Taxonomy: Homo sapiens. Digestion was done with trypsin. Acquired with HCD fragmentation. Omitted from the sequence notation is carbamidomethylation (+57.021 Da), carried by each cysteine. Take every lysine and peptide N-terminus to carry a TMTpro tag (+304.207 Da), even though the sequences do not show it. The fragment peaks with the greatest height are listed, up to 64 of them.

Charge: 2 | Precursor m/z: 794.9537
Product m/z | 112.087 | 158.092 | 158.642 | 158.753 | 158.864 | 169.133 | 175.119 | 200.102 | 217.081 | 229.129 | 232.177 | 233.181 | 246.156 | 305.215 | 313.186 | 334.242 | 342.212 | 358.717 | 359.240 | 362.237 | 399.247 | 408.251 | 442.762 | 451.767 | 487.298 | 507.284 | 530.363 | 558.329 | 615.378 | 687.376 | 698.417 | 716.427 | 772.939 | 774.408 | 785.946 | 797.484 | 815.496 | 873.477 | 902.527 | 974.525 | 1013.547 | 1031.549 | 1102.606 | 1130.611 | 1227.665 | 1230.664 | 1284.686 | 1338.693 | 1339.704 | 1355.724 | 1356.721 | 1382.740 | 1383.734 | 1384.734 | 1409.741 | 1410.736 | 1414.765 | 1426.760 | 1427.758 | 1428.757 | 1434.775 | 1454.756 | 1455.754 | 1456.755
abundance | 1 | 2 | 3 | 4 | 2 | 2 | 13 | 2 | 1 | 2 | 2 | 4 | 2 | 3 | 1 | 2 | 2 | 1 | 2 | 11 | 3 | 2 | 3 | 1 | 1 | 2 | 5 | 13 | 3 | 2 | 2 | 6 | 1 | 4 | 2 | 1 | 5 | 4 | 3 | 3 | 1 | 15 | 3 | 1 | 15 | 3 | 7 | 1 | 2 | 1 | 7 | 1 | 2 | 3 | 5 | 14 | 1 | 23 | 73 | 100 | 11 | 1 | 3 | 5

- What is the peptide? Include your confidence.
  1. GPVGTVSEAQLAR - 99%

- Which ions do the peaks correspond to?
  112.09 = imm(R-NH3) | 158.09 = y1-NH3+ | 175.12 = y1+ | 229.13 = y2-NH3+ | 246.16 = y2+ | 305.22 = whole tag | 313.19 = AQL internal | 334.24 = a1+ | 342.21 = y3-NH3+ | 359.24 = y3+ | 362.24 = b1+ | 487.30 = y4+ | 530.36 = a3+ | 558.33 = y5+ | 615.38 = b4+ | 687.38 = y6+ | 698.42 = b5-H2O+ | 716.43 = b5+ | 774.41 = y7+ | 785.95 = parent-H2O++ | 797.48 = b6-H2O+ | 815.50 = b6+ | 873.48 = y8+ | 902.53 = b7+ | 974.53 = y9+ | 1013.55 = b8-H2O+ | 1102.61 = b9+ | 1130.61 = y11+ | 1227.67 = y12+ | 1230.66 = b10+

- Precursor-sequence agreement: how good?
  We calculate m/z 794.9525, so the error is +1.5 ppm.